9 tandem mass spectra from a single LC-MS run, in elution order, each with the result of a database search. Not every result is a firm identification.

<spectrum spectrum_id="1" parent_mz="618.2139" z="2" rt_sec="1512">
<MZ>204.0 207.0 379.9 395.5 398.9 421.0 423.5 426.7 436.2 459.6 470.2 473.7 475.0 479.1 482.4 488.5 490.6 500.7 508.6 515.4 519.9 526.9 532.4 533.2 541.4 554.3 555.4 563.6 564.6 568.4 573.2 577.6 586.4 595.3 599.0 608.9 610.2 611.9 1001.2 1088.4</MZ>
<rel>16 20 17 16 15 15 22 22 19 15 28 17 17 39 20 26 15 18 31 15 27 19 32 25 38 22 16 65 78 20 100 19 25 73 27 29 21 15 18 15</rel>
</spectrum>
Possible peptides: no peptide assigned

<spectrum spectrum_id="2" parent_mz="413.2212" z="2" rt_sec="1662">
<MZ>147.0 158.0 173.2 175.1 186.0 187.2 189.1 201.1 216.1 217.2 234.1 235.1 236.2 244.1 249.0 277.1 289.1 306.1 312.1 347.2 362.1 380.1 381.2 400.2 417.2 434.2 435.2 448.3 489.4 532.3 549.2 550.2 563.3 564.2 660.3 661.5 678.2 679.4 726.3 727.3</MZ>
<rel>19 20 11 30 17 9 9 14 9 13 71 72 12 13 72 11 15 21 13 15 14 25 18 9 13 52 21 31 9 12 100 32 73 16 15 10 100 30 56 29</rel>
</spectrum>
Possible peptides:
1. VYDTISK | near certain
Mods: none
Molecular formula: C37H60N8O13
Backbone bonds with an ion: 6 of 6
What each peak is: y(1) (147.0) | y(2) (234.1) | y(3) (347.2) | y(4) (448.3) | y(5) (563.3) | y(6) (726.3) | a(2) (235.1) | y(5) 13C (564.2) | y(6) 13C (727.3)

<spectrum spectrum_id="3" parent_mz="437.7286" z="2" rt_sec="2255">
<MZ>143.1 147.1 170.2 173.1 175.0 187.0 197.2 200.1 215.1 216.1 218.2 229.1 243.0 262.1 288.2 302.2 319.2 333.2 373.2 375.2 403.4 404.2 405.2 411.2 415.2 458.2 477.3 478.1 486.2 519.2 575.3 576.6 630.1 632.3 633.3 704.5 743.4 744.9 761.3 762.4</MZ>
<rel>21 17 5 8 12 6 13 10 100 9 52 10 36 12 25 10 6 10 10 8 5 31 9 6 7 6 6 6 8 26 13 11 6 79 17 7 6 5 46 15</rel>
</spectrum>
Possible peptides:
1. IELDADAK | near certain
Mods: none
Molecular formula: C37H63N9O15
Backbone bonds with an ion: 7 of 7
What each peak is: y(1) (147.1) | y(2) (218.2) | y(3) (333.2) | y(4) (404.2) | y(5) (519.2) | y(6) (632.3) | y(7) (761.3) | b(2) (243.0) | y(2)-H2O (200.1) | y(7)-H2O (743.4) | a(2) (215.1) | y(4) 13C (405.2) | y(6) 13C (633.3) | y(7) 13C (762.4)

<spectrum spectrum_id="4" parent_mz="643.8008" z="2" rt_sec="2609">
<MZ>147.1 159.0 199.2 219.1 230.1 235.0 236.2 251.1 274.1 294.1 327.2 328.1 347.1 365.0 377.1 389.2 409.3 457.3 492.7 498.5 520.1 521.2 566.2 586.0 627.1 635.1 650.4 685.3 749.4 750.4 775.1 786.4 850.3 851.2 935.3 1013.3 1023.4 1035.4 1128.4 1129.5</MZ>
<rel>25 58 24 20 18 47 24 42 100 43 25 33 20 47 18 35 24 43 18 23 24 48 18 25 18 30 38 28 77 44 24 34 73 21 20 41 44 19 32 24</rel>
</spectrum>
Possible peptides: unidentified

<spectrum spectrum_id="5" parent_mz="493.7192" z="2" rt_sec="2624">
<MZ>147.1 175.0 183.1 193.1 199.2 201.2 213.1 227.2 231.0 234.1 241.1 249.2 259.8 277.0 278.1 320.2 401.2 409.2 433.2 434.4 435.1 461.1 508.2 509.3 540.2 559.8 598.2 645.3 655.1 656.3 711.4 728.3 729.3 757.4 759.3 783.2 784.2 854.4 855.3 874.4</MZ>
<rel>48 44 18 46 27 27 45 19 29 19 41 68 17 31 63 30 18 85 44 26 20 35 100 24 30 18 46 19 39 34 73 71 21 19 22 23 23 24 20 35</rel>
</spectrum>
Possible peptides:
1. EEGYVMMK | very likely
Mods: none
Molecular formula: C42H67N9O14S2
Backbone bonds with an ion: 5 of 7
What each peak is: y(1) (147.1) | y(2) (278.1) | y(3) (409.2) | y(4) (508.2) | y(6) (728.3) | b(2)-H2O (241.1) | b(4)-H2O (461.1) | a(2) (231.0) | y(4) 13C (509.3) | y(6) 13C (729.3)

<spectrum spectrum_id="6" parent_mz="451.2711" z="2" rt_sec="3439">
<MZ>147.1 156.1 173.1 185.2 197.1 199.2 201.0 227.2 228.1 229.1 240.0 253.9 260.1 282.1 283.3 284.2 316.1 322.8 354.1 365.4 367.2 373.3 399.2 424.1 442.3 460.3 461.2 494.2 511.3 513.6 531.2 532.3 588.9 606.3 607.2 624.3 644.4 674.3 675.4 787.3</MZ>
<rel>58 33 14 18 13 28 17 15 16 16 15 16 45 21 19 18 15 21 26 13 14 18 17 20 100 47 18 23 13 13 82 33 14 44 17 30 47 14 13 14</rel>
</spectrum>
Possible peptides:
1. QELASLLK | very likely
Mods: none
Molecular formula: C40H72N10O13
Backbone bonds with an ion: 6 of 7
What each peak is: y(1) (147.1) | y(2) (260.1) | y(3) (373.3) | y(4) (460.3) | y(5) (531.2) | y(6) (644.4) | y(6)++ (322.8) | b(3)-NH3 (354.1) | b(4)-H2O (424.1) | b(5)-H2O (511.3) | b(6)-H2O (624.3) | prec-H2O++ (442.3) | y(4) 13C (461.2) | y(5) 13C (532.3)

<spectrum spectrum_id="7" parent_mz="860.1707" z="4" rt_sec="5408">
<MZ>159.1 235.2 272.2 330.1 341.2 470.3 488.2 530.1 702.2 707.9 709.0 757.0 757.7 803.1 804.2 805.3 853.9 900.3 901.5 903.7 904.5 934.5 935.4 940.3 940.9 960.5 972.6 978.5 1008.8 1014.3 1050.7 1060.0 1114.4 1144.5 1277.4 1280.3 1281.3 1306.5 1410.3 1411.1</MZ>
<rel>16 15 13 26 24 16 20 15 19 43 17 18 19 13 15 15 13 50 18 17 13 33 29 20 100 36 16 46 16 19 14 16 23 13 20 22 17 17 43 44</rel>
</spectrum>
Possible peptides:
1. SAISFLPYGATIDHFQHFVYENPTATPEER | very likely
Mods: none
Molecular formula: C158H225N39O48
Backbone bonds with an ion: 11 of 29
What each peak is: y(4) (530.1) | y(6) (702.2) | y(7) (803.1) | y(8) (900.3) | y(9) (1014.3) | y(11) (1306.5) | y(22)++ (1280.3) | y(22)+++ (853.9) | y(24)++ (1410.3) | y(24)+++ (940.9) | y(25)+++ (978.5) | b(2) (159.1) | b(3) (272.2) | b(5)-H2O (488.2) | b(17)-H2O++ or y(24)-H2O+++ (934.5) | y(8) 13C (901.5)

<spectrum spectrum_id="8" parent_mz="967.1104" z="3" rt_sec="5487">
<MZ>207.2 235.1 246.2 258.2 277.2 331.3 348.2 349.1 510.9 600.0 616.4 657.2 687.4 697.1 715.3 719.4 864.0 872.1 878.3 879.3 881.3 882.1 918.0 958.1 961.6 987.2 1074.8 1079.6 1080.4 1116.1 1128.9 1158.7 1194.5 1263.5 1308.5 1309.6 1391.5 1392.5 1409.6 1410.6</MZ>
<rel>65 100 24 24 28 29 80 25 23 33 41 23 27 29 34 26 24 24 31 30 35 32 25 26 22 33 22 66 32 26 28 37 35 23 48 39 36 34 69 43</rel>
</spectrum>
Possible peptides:
1. AYLYC[+57.0215]DNSFEQVTNDNSYVQELVK | near certain
Mods: carbamidomethylation on C5
Molecular formula: C127H187N31O45S
Backbone bonds with an ion: 13 of 23
What each peak is: y(2) (246.2) | y(5) (616.4) | y(6) (715.3) | y(7) (878.3) | y(9) (1079.6) | y(10) (1194.5) | y(11) (1308.5) | y(12) (1409.6) | b(2) (235.1) | b(3) (348.2) | b(8) (987.2) | b(10) (1263.5) | b(11) (1391.5) | a(2) (207.2) | y(9) 13C (1080.4) | y(11) 13C (1309.6) | b(11) 13C (1392.5) | y(12) 13C (1410.6)

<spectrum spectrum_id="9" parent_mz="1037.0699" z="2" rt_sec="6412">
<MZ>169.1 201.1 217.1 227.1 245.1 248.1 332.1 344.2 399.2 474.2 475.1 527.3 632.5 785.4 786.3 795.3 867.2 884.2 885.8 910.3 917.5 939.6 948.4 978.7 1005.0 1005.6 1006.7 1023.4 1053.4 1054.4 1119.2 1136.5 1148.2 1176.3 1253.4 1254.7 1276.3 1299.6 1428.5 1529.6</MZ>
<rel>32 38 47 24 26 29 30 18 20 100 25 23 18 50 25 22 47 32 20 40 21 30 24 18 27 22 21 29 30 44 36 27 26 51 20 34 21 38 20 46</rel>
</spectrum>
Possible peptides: unassigned

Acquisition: Sample: Filifactor alocis. The sample: material: cells; medium: fastidious anaerobe agar; time: 3 days; extract: tryptic digest (PreOmics iST). Protease: trypsin. Note that the data were acquired on Orbitrap Fusion with HCD fragmentation. Expect fragment mass errors of up to 0.5 m/z.